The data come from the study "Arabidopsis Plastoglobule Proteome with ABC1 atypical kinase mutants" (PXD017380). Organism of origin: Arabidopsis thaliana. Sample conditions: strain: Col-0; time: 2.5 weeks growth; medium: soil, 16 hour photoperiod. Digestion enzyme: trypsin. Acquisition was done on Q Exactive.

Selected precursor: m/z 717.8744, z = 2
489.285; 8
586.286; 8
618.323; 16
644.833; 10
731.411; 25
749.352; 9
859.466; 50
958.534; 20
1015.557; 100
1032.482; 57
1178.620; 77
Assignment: GAQYGVQLENTVR, confident, 99%
Modifications: none; Explained intensity: 81%; Backbone bonds with an ion: 7 of 12; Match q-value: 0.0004; Observed mass: 1433.734 Da
Annotated peaks: 489.285 y4, 618.323 y5, 644.833 y11-H2O++, 731.411 y6, 859.466 y7, 958.534 y8, 1015.557 y9, 1178.620 y10